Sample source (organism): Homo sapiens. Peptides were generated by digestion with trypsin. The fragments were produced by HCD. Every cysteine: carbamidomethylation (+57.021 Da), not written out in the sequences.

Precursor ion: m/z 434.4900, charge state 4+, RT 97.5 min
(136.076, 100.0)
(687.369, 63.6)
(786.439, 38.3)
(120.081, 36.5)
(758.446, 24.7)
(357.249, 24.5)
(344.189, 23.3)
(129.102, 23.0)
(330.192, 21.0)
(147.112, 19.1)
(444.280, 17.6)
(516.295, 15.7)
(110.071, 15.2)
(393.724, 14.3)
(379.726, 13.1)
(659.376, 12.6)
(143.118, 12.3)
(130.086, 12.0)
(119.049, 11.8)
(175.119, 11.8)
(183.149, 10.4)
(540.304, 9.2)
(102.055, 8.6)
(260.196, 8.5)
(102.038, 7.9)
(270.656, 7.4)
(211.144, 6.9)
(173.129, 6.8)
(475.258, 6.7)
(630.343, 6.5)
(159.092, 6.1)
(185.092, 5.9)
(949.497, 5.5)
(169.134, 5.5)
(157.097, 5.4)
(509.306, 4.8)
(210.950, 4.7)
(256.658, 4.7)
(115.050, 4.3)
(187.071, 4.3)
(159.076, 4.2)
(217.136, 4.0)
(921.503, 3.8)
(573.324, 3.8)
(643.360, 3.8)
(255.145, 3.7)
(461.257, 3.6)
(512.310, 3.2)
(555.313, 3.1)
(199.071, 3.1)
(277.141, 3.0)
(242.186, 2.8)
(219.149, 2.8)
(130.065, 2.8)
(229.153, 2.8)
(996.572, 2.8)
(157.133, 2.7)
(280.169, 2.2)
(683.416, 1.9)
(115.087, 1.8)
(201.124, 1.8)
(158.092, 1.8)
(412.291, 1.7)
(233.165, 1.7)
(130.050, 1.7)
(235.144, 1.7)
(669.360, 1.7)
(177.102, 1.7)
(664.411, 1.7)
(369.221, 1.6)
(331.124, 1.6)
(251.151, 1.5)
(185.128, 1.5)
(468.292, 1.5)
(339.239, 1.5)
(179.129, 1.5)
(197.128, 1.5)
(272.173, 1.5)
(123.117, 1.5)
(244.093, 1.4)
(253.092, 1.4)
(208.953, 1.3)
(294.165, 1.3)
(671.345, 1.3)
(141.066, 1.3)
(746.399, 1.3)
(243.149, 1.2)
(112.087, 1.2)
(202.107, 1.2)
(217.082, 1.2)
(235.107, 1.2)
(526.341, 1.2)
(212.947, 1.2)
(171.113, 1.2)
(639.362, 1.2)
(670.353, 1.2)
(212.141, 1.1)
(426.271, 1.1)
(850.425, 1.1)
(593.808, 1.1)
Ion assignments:
136.08 immonium Y
687.37 b5
786.44 b6
120.08 immonium F
758.45 a6
357.25 y3
344.19 b5(2+)
129.10 y1-H2O
147.11 y1
444.28 y4
110.07 immonium H
393.72 b6(2+)
659.38 a5
130.09 y1-NH3
183.15 int PL-CO
540.30 b4
102.06 immonium E
260.20 y2
270.66 b4(2+)
211.14 int PL
475.26 b7(2+)
630.34 y6
185.09 int SP
949.50 b7
157.10 int VG
115.05 int GG
187.07 int GE
159.08 int GE-CO
921.50 a7
573.32 y5
512.31 a4
555.31 y5-H2O
199.07 int ES-H2O
277.14 b2-NH3
242.19 y2-H2O
669.36 b5-H2O
331.12 int GGES
339.24 y3-H2O
179.13 y3(2+)
244.09 int GGE
294.17 b2
112.09 immonium R-NH3
217.08 int ES
426.27 y4-H2O
Possible sequences:
- HRVFFVYVGGESPLK (98%)
PTMs: none
Formula: C83H123N21O20
Calculated mass: 1733.9253 Da
Error: +3.2 ppm
Backbone bonds with an ion: 11 of 14
Observed mass: 1733.931 Da
Order not fixed by the main ion series: H1-R2, V3-F4, V8-G9